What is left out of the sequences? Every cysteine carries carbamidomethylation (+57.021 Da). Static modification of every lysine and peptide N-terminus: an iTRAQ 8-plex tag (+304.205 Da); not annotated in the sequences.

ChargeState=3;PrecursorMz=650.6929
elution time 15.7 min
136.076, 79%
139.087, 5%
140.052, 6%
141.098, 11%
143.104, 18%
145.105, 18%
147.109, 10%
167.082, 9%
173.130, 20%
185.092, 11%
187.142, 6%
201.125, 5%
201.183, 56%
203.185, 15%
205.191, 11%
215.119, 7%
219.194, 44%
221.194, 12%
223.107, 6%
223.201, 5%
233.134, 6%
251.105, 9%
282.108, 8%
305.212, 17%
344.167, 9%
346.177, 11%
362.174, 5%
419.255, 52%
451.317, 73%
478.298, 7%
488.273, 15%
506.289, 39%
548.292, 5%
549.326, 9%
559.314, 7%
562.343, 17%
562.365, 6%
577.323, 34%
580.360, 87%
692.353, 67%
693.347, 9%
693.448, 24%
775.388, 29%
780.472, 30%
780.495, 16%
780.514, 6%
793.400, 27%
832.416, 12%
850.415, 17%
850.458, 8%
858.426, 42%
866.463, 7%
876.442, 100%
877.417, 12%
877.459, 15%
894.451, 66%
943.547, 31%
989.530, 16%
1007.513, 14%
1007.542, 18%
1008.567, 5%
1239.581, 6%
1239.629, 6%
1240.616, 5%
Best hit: NSADTTIYSIEK
Estimated probability: 0.99
Chemical formula: C71[13C]14H140N20[15N]2O29 | Theoretical neutral mass: 1949.0567 Da | Explained intensity: 67% | Cleavages seen: 11 of 11 | Neutral mass: 1949.057 Da | Residues the ladder does not order: none
Peak identities:
451.317: y1
580.360: y2
693.448: y3
780.472: y4
943.547: y5
419.255: b1
506.289: b2
577.323: b3
692.353: b4
793.400: b5
894.451: b6
1007.542: b7
562.343: y2-18
488.273: b2-18
559.314: b3-18
775.388: b5-18
876.442: b6-18
877.417: b6-17
989.530: b7-18
1239.629: b9-18
1240.616: b9-17
478.298: a2
549.326: a3
173.130: int(SI-28)
201.125: int(SI)
223.107: int(YS-28)
251.105: int(YS)
136.076: immonium Y
305.212: intact tag

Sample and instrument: Taxon: Arachis hypogaea. Experimental condition: run type: fraction series; material: shell; extract: high-pH reversed-phase peptide fraction; itraq channels: mixed treatment conditions. Protein digestion was performed with trypsin. Run on TripleTOF 5600.